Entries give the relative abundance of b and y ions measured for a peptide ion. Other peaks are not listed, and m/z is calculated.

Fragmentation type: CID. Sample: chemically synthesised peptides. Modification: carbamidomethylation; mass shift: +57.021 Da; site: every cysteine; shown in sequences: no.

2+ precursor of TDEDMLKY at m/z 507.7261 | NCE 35
182.081 79 y1
217.082 31 b2
277.654 8 y4(2+)
310.176 54 y2
346.124 12 b3
399.689 6 y6(2+)
417.189 40 b7(2+)
423.260 25 y3
457.202 4 y7(2+)
461.151 17 b4
554.301 15 y4
592.192 19 b5
669.328 33 y5
705.276 87 b6
798.370 71 y6
833.371 100 b7
913.397 6 y7

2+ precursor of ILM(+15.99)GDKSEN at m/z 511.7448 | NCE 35
227.175 26 b2
349.135 2 y3
374.211 29 b3
398.661 50 y7(2+)
431.232 19 b4
445.718 12 b8(2+)
455.203 45 y8(2+)
477.230 10 y4
546.259 5 b5
592.257 5 y5
649.279 90 y6
761.386 5 b7
796.314 100 y7
890.429 29 b8
909.398 5 y8

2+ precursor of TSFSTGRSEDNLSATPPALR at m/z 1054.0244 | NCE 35
456.293 1 y4
553.346 24 y5
654.393 6 y6
725.430 4 y7
737.358 5 b7
792.410 2 y15(2+)
812.462 8 y8
824.390 1 b8
842.934 2 y16(2+)
886.450 3 y17(2+)
925.547 8 y9
953.432 12 b9
959.984 3 y18(2+)
966.969 1 b19(2+)
1003.500 4 y19(2+)
1039.589 100 y10
1068.459 88 b10
1154.616 14 y11
1182.502 4 b11
1283.659 3 y12
1295.586 3 b12
1370.691 10 y13
1382.618 2 b13
1453.655 6 b14
1526.792 4 y14
1554.703 17 b15
1932.930 5 b19

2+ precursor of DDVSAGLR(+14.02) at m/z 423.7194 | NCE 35
189.135 7 y1
231.061 15 b2
302.219 19 y2
308.692 9 y6(2+)
330.130 46 b3
359.240 35 y3
366.206 1 y7(2+)
417.162 10 b4
430.277 20 y4
488.199 12 b5
517.309 100 y5
545.220 3 b6
616.378 28 y6
658.304 4 b7